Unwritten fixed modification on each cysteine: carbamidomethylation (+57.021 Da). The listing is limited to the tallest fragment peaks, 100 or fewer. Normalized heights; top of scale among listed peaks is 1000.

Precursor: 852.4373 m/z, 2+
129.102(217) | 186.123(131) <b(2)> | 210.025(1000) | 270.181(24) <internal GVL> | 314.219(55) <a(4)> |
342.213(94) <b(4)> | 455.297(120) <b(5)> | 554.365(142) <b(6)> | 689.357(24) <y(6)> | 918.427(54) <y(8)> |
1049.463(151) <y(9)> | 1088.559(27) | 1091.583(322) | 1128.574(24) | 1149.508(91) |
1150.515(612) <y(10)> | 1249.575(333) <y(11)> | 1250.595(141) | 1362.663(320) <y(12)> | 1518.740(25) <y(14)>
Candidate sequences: {"GKGVLVTMNDEIQSGR": "90%"}
Bonds covered: 7 of 15
Source protein: Glutaminase-asparaginase (ansB, Q88K39)
Protein positions: 179-194
Organism: Pseudomonas putida
Observed mass: 1702.860 Da
Residues whose order the peaks leave open: G1-K2, G3-V4, N9-D10, E11-R16

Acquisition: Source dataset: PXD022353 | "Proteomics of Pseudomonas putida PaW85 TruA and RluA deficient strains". This sample is of Pseudomonas putida KT2440 origin. The sample: strain: PaW85 (KT2440 isogenic); material: whole cells; genotype: truA deletion; medium: M9 glucose + casamino acids; time: mid-log phase. Digestion of the proteins employed trypsin. The mass spectrometer used for acquisition was LTQ Orbitrap XL.